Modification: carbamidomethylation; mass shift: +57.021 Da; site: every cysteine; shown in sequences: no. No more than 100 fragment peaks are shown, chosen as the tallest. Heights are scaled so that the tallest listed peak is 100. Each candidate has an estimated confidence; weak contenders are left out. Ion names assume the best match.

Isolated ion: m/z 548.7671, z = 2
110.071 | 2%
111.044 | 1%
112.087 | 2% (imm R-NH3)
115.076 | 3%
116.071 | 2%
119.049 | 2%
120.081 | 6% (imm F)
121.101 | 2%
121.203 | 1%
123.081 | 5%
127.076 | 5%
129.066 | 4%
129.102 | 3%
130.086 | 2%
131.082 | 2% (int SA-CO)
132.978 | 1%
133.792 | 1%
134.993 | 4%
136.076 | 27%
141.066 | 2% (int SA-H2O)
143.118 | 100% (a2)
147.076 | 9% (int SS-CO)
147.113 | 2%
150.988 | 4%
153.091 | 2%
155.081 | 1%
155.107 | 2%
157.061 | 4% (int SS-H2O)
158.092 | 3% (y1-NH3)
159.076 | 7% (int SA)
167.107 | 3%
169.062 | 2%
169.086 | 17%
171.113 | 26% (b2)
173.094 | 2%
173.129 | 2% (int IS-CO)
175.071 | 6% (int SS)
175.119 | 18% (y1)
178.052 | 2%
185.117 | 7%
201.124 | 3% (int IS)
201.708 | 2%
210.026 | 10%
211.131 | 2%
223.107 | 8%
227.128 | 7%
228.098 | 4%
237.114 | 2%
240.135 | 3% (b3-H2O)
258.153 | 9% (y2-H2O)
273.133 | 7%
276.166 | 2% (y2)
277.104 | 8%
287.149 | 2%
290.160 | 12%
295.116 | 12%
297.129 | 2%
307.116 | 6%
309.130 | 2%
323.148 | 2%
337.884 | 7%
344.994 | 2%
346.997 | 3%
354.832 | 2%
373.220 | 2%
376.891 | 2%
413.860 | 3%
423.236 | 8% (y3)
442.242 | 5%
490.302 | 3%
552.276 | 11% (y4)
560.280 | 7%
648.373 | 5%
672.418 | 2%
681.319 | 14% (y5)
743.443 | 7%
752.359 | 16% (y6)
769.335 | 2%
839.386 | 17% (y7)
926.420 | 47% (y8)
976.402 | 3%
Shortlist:
1) GISSAEEFTR (near certain, 99%)
Modifications: none; Precursor error: -0.0 ppm; Explained intensity: 56%; From protein: Phycobiliprotein ApcE (apcE, P28035); Residues: 360-369; Species: Synechococcus sp.; Residues the ladder does not order: G1-I2

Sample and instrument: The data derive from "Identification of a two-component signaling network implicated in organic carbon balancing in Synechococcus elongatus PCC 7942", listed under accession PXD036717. Species of origin: Synechococcus elongatus PCC 7942 = FACHB-805. Sample conditions: strain: PCC 7942; material: cells; genotype: sucrose export strain (CscB-SPS); extract: streptavidin-enriched biotinylated proteins; comparison: ManS-APEX2 bait versus parent strain without fusion. Protein cleavage by trypsin. Acquisition instrument: Q Exactive. Where isotope peaks gave a fragment's charge, it was converted to its singly charged m/z.